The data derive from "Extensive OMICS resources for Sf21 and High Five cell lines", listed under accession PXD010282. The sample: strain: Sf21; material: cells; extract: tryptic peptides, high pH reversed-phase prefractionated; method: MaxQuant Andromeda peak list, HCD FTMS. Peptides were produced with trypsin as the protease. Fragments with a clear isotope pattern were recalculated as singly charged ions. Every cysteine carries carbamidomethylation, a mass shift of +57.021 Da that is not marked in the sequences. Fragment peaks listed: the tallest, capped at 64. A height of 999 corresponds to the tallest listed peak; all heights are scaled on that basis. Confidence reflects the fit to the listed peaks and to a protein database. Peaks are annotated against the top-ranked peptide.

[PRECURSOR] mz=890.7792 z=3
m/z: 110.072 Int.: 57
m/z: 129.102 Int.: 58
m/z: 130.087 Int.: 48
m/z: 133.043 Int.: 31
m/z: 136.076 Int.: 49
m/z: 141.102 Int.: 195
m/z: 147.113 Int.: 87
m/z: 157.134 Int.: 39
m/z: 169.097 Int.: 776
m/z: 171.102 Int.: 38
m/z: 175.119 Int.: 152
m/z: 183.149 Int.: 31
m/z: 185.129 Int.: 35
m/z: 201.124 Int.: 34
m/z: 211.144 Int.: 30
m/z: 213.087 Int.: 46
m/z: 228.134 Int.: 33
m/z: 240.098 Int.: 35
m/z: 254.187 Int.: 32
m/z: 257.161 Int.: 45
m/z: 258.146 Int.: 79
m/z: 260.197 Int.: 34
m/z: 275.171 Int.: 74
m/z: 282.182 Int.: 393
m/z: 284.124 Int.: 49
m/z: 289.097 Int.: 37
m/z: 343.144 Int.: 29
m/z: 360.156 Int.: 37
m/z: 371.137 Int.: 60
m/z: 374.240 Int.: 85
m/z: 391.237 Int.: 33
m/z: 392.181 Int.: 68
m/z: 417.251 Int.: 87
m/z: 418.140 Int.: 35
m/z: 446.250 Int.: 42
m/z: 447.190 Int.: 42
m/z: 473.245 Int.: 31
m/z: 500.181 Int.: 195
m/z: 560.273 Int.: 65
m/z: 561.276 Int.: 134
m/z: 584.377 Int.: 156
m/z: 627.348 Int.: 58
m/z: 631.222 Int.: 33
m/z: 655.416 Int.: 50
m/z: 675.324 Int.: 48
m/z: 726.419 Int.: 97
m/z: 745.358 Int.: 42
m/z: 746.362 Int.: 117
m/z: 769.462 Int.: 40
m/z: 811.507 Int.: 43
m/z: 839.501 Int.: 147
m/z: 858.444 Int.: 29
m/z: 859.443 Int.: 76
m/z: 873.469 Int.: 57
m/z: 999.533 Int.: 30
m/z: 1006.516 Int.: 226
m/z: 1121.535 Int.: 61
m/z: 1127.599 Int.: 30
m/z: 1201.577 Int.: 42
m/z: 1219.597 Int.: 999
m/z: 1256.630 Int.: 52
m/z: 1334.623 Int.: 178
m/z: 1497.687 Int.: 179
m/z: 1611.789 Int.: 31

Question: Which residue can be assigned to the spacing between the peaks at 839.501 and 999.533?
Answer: Here the gap is 160.032, a match for cysteine (C) with carbamidomethylation with its residue mass of 160.031.

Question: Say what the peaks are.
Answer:
584.377	y5
839.501	b7
726.419	b6
147.113	y1
374.240	y3
258.146	y2-17
275.171	y2
129.102	y1-18
627.348	b5
1256.630	b10
655.416	y6
130.087	y1-17
257.161	y2-18
811.507	a7
769.462	y7
133.043	imm(C(cam))
999.533	b8
1127.599	b9

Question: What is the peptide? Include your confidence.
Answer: LRDIEVICQEMEEQQNAPIVQK (near certain)